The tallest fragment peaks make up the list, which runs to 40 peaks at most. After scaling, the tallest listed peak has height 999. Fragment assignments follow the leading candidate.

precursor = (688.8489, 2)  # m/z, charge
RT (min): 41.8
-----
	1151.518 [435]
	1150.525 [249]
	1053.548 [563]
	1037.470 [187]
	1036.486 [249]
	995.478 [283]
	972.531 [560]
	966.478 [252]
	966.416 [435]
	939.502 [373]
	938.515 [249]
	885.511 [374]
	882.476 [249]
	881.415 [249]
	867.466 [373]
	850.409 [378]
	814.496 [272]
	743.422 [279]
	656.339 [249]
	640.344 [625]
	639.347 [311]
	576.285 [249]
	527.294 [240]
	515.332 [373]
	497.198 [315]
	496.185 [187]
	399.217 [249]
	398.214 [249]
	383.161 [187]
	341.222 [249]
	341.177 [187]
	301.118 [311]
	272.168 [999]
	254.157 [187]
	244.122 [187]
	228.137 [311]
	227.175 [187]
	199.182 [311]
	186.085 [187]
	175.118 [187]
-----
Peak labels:
* 175.118 = y1 +R
* 272.168 = y2 +P
* 496.185 = y4 +GS[+79.9663]
* 850.409 = y7 +LQI
* 1036.486 = y9 +AD
* 1150.525 = y10 +N
* 227.175 = b2 +LL
* 341.222 = b3 +N
* 938.515 = b9
* 398.214 = y4-H3PO4
* 639.347 = y6-H3PO4
* 867.466 = y8-H3PO4
* 199.182 = a2
Match: LLNADLQIGS[+79.9663]PR - low; else LLNADIQIGS[+79.9663]PR - low
I/L variants: identical fragment masses.

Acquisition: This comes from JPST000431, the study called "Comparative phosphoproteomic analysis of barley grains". Conditions of this sample: organism: Hordeum vulgare; material: seed embryo; extract: phosphopeptide enrichment (HAMMOC). enzyme=trypsin. Tandem mass spectra were obtained on TripleTOF 5600.